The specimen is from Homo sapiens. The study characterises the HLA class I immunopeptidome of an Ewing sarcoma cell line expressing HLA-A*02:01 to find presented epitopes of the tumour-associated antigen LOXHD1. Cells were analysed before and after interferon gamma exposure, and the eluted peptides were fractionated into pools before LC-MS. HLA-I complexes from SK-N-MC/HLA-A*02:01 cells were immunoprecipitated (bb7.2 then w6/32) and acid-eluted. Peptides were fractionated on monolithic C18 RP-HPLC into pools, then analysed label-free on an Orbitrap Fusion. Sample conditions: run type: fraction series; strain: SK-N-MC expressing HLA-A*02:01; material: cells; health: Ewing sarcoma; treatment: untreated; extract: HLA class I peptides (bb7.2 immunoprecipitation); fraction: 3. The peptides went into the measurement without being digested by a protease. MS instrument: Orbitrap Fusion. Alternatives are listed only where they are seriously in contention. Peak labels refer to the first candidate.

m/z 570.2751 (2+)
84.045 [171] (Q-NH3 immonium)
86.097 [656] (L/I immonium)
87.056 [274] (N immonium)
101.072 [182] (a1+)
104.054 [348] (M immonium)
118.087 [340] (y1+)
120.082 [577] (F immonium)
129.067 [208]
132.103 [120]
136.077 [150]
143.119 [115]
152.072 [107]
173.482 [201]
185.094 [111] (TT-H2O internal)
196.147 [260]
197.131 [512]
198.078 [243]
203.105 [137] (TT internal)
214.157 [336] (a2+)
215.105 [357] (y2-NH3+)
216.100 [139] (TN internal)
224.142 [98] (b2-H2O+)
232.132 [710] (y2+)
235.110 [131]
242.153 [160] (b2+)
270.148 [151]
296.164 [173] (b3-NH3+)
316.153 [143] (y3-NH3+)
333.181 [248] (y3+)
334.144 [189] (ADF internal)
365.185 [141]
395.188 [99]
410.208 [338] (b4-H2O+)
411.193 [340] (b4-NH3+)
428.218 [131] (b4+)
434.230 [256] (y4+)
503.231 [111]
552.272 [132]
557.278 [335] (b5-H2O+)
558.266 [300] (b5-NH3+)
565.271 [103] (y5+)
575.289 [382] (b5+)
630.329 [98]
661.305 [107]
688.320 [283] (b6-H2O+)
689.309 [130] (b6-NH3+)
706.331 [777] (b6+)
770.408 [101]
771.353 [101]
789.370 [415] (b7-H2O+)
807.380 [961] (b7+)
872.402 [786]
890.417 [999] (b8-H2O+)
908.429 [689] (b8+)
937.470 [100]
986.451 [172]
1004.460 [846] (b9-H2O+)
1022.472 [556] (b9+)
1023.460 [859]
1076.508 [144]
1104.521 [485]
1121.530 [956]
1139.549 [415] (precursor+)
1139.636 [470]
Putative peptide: QIADFMTTNV, very strong
Modified residues: none
Formula: C49H78N12O17S
Theoretical neutral mass: 1138.5329 Da
Error: +2.4 ppm
Matched intensity: 66%
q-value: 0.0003
From protein: Alpha-adducin (ADD1, P35611)
Location: 93-102
Organism: Homo sapiens